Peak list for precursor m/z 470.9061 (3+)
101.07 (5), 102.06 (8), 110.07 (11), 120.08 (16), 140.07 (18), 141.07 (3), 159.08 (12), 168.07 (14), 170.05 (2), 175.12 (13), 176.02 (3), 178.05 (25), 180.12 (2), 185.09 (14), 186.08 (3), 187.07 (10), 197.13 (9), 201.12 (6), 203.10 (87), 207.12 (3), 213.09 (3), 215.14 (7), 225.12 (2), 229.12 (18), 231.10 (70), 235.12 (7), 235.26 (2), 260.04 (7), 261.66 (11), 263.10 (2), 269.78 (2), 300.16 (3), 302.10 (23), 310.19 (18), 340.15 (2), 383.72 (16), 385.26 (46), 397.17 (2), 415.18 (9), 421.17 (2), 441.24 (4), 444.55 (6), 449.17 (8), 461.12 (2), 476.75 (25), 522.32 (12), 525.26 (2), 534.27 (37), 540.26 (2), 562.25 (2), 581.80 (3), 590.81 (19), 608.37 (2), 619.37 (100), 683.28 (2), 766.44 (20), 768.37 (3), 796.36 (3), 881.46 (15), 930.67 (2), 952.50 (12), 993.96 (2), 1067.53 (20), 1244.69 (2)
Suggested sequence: TEIDADFPHPLR
Probability correct: 0.99
Formula: C63H95N17O20
Monoisotopic mass: 1409.6939 Da
Error: +1.8 ppm
Share of listed intensity explained: 82%
Source protein: DNA polymerase kappa (POLK, Q9UBT6)
Neutral mass: 1409.696 Da
Residues whose order the peaks leave open: T1-E2, P10-L11
Assignments: y1 +R at 175.12, y3 +PL at 385.26, y4 +H at 522.32, y4²⁺ at 261.66, y5 +P at 619.37, y5²⁺ at 310.19, y6 +F at 766.44, y6²⁺ at 383.72, y7 +D at 881.46, y7²⁺ at 441.24, y8 +A at 952.50, y8²⁺ at 476.75, y9 +D at 1067.53, y9²⁺ at 534.27, y10²⁺ +I at 590.81, b2 +TE at 231.10, y9-H2O²⁺ at 525.26, y10-H2O²⁺ at 581.80, b2-H2O at 213.09, a2 at 203.10, int(DA-CO) at 159.08, int(DA) at 187.07, int(ID-CO) at 201.12, int(PH-CO) at 207.12, int(ID) at 229.12, int(PH) at 235.12, int(DF) at 263.10, int(IDA) at 300.16, int(DAD) at 302.10, int(IDAD) at 415.18, int(DADF) at 449.17, immonium E at 102.06, immonium H at 110.07, immonium F at 120.08

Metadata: The sample was sourced from Homo sapiens. Experimental condition: strain: U2OS; material: cells; method: Q Exactive HF; fraction: F2. Proteins were subjected to digestion with trypsin. Peptides were fragmented with HCD.